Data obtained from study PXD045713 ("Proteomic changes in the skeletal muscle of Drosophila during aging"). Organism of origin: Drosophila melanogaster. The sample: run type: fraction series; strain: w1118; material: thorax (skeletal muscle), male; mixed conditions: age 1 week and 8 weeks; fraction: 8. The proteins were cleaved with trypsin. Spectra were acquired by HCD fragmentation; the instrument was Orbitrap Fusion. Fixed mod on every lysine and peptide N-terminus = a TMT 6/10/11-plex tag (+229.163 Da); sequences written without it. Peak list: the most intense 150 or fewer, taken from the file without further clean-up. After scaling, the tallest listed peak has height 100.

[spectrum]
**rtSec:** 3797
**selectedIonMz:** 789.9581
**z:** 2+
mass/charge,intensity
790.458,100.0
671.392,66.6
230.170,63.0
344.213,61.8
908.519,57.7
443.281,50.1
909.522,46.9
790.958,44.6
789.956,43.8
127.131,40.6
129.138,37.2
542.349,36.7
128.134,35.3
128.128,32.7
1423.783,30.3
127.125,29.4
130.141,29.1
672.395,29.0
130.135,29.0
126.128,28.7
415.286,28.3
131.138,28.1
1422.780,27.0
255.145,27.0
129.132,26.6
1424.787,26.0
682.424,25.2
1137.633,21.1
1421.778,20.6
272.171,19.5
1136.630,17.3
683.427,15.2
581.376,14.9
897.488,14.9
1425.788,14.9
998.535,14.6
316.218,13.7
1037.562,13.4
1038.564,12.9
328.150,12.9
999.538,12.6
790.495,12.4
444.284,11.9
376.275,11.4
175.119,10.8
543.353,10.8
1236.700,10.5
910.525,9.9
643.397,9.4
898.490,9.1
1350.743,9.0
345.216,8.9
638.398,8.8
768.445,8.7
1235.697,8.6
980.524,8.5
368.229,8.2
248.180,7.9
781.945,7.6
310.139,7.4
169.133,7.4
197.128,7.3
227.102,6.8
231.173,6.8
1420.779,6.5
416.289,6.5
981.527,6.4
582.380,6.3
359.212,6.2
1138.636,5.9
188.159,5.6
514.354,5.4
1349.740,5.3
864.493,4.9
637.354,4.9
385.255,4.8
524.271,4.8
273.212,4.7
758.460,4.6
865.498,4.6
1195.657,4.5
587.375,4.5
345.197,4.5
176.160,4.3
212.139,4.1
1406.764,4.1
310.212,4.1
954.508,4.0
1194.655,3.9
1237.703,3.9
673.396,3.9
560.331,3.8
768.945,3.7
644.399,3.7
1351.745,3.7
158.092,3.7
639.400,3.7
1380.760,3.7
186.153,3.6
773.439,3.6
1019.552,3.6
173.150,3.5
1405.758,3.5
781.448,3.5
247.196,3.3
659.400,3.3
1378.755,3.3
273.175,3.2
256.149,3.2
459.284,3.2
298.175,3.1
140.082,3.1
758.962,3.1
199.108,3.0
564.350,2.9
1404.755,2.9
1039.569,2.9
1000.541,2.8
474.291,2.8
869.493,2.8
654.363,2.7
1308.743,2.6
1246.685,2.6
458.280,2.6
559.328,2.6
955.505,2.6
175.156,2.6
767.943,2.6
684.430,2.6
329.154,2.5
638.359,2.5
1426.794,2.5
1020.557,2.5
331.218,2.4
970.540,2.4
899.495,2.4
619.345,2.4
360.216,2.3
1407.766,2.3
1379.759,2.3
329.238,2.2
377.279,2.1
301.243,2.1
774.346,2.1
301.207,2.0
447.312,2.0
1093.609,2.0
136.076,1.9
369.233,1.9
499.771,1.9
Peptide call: NVVEPETPVLPR (high)
Intensity explained: 72%
Source protein: SD10554p (Yqy, Q9VWJ0)
Location: 297-308
Species: Drosophila melanogaster
Measured neutral mass: 1577.902 Da
Residues whose order the peaks leave open: P8-V9
Fragment annotation: 175.119 = y1 +R; 272.171 = y2 +P; 385.255 = y3 +L; 581.376 = y5 +PV; 682.424 = y6 +T; 908.519 = y8 +PE; 1037.562 = y9 +E; 1136.630 = y10 +V; 1235.697 = y11 +V; 344.213 = b1 +N; 443.281 = b2 +V; 542.349 = b3 +V; 671.392 = b4 +E; 768.445 = b5 +P; 897.488 = b6 +E; 998.535 = b7 +T; 1194.655 = b9 +PV; 158.092 = y1-NH3; 255.145 = y2-NH3; 368.229 = y3-NH3; 564.350 = y5-NH3; 1019.552 = y9-H2O; 654.363 = b4-NH3; 980.524 = b7-H2O; 316.218 = a1; 415.286 = a2; 514.354 = a3; 643.397 = a4; 869.493 = a6; 970.540 = a7; 781.448 = precursor-NH3²⁺; 789.956 = precursor²⁺; 169.133 = int PV-CO; 197.128 = int PV; 199.108 = int TP; 227.102 = int EP; 298.175 = int TPV; 310.139 = int PET-H2O; 310.212 = int PVL; 328.150 = int PET; 524.271 = int PETPV; 637.354 = int PETPVL; 230.170 = whole tag; 126.128 = reporter ion; 127.125 = reporter ion; 127.131 = reporter ion; 128.128 = reporter ion; 128.134 = reporter ion; 129.132 = reporter ion; 129.138 = reporter ion; 130.135 = reporter ion; 130.141 = reporter ion; 131.138 = reporter ion; 231.173 = whole tag+i; 256.149 = y2-NH3+i; 273.175 = y2+i; 329.154 = int PET+i; 345.216 = b1+i; 369.233 = y3-NH3+i; 416.289 = a2+i; 444.284 = b2+i; 543.353 = b3+i; 582.380 = y5+i; 638.359 = int PETPVL+i; 644.399 = a4+i; 672.395 = b4+i; 673.396 = b4+2i; 683.427 = y6+i; 684.430 = y6+2i; 898.490 = b6+i; 899.495 = b6+2i; 909.522 = y8+i; 910.525 = y8+2i; 981.527 = b7-H2O+i; 999.538 = b7+i; 1000.541 = b7+2i; 1020.557 = y9-H2O+i; 1038.564 = y9+i; 1039.569 = y9+2i; 1137.633 = y10+i; 1138.636 = y10+2i; 1195.657 = b9+i; 1236.700 = y11+i; 1237.703 = y11+2i